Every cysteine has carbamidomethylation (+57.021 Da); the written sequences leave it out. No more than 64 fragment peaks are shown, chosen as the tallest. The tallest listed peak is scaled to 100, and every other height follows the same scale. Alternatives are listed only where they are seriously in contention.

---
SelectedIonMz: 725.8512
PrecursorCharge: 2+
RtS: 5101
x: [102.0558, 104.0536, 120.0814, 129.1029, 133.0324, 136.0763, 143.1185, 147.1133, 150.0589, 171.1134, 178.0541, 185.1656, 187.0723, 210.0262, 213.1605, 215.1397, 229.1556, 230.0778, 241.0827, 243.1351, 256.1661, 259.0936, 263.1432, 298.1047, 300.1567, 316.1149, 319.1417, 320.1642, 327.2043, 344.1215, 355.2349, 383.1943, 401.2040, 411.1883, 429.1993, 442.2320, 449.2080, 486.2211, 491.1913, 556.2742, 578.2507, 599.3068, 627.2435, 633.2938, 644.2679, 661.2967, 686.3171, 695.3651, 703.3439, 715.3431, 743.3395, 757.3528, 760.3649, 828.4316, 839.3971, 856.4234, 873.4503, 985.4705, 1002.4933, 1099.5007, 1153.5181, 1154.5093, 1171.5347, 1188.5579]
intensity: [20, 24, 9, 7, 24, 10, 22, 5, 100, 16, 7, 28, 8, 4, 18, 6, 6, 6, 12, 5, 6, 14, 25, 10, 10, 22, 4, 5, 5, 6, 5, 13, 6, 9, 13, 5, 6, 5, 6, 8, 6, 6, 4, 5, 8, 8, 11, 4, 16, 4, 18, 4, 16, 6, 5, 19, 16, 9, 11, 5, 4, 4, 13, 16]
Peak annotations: 150.06 = y1 +M, 263.14 = y2 +L, 320.16 = y3 +G, 449.21 = y4 +E, 578.25 = y5 +E, 213.16 = b2 +VI, 327.20 = b3 +N, 442.23 = b4 +D, 556.27 = b5 +N, 703.34 = b6 +F, 760.36 = b7 +G, 873.45 = b8 +I, 1002.49 = b9 +E, 1188.56 = b11 +EG, 686.32 = b6-17, 743.34 = b7-17, 856.42 = b8-17, 985.47 = b9-17, 1171.53 = b11-17, 185.17 = a2, 143.12 = int. GI-28, 171.11 = int. GI, 187.07 = int. EG, 215.14 = int. IE-28, 230.08 = int. ND, 241.08 = int. EE-18, 243.14 = int. IE, 259.09 = int. EE, 298.10 = int. EEG-18, 300.16 = int. GIE, 316.11 = int. EEG, 319.14 = int. NFG, 344.12 = int. NDN, 429.20 = int. GIEE, 491.19 = int. NDNF, 102.06 = immonium E, 104.05 = immonium M, 120.08 = immonium F
Best match: VINDNFGIEEGLM
Confidence: 99%
Chemical formula: C63H99N15O22S
Measured neutral mass: 1449.688 Da
Residues whose order the peaks leave open: V1-I2

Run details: The digest was prepared with trypsin. Mass spectrometer: Q Exactive. Fragmentation method: HCD.